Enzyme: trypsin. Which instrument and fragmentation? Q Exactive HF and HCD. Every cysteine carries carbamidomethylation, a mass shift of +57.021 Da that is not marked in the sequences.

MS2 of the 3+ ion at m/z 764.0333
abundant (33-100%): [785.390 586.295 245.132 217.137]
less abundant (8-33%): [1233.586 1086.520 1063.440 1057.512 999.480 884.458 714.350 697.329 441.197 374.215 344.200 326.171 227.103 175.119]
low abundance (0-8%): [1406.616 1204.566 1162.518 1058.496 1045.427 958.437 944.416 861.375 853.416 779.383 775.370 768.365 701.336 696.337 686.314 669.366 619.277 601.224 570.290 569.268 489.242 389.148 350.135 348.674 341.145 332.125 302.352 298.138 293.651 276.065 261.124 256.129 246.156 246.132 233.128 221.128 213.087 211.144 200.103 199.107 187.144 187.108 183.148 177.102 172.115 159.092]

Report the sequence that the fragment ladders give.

The precursor appears at m/z 764.0333 with charge 3+; its neutral mass is 2289.078 Da.

y series from the C-terminal end, starting value H2O + H+ (19.018):
y1 175.119: +156.101 = R
y2 246.156: +71.037 = A
y3 374.215: +128.059 = Q
y4 489.242: +115.027 = D
y5 586.295: +97.053 = P
y6 714.350: +128.055 = Q
y7 785.390: +71.040 = A
y8 884.458: +99.068 = V
y9 999.480: +115.022 = D
y10 1086.520: +87.040 = S
y11 1233.586: +147.066 = F
The whole peptide (MH+) lies 1056.50 above the last y ion, matching a gap (residues unknown)

b series, read from the N-terminus, starting from a proton (1.007):
b2 245.132: +244.125 = a gap, perhaps F + P, or L/I + M
b3 344.200: +99.068 = V
b5 570.290: +226.090 = a gap, perhaps E + P
b6 669.366: +99.076 = V
b8 944.416: +275.050 = a gap, perhaps C(+57.02) + D
b9 1057.512: +113.096 = L/I
b10 1204.566: +147.054 = F
b12 1406.616: +202.050 = a gap, perhaps D + S

Sequence with mass gaps: [244.125 Da]V[226.090 Da]V[275.050 Da]LFSDVAQPDQAR. Each L may be isoleucine.

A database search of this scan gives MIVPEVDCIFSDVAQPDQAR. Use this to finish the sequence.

- MI: calculated 244.125, observed 244.125
- PE: calculated 226.095, observed 226.090
- DC(+57.02): calculated 275.058, observed 275.050
Calculated mass 2289.077 Da; observed 2289.078 Da.

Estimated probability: 0.99
Identified fragments: y1 at 175.119, internal PE-CO at 199.107, internal AQ at 200.103, internal PD at 213.087, a2 at 217.137, internal PE at 227.103, b2 at 245.132, y2 at 246.156, internal DC at 276.065, y5²⁺ at 293.651, internal VPE at 326.171, internal FSD-H2O at 332.125, internal QPD at 341.145, b3 at 344.200, y6-H2O²⁺ at 348.674, internal FSD at 350.135, y3 at 374.215, internal DCI at 389.148, internal PEVD at 441.197, y4 at 489.242, y5-NH3 at 569.268, b5 at 570.290, y5 at 586.295, internal PEVDC at 601.224, b6 at 669.366, y6-H2O at 696.337, y6-NH3 at 697.329, y6 at 714.350, y7-NH3 at 768.365, y7 at 785.390, y8 at 884.458, b8 at 944.416, y9 at 999.480, b9 at 1057.512, y10 at 1086.520, b10 at 1204.566, y11 at 1233.586, b12 at 1406.616